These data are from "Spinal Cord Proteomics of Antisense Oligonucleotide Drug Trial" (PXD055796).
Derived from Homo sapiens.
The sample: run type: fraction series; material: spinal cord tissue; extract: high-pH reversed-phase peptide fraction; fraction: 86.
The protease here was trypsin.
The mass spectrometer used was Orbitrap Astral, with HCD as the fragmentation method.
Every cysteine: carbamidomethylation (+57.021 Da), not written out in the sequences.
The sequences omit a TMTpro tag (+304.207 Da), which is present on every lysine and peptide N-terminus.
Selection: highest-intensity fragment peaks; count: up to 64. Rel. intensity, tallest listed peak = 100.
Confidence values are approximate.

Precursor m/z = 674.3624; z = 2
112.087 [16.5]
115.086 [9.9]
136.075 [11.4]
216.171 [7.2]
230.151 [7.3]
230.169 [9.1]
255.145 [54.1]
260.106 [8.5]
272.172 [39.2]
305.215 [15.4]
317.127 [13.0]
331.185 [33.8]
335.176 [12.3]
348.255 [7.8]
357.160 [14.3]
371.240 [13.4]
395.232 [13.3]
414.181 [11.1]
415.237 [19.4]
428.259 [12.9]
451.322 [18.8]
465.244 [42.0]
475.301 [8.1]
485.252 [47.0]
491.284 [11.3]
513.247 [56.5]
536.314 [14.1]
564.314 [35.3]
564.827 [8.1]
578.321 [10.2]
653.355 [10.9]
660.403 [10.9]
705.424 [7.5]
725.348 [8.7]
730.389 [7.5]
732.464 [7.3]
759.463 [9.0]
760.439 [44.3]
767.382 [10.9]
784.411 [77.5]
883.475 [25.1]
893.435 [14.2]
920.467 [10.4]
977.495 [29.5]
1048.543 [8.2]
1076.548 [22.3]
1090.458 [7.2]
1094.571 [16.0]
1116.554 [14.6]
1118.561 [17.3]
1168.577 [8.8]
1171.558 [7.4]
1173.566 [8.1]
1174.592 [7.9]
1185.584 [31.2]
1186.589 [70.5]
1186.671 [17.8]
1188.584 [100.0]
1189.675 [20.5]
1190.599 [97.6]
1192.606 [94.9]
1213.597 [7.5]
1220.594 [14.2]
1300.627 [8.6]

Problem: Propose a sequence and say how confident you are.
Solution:
1. CVPVCGVPR, 0.99

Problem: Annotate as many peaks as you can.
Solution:
- Imm-R-NH3, 112.09
- y2-NH3, 255.15
- y2, 272.17
- cleaved tag, 305.22
- internal-VCG, 317.13
- internal-PVC, 357.16
- y3, 371.24
- internal-PVCG, 414.18
- y4, 428.26
- b1, 465.24
- internal-PVCGV, 513.25
- a2, 536.31
- b2, 564.31
- b4, 760.44
- y7-NH3, 767.38
- y7, 784.41
- y8, 883.48
- b5, 920.47
- b6, 977.50
- b7, 1076.55

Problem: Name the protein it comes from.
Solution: Complement C1s subcomponent (C1S, P09871), residues 421 to 429.

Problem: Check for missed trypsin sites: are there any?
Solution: None were missed.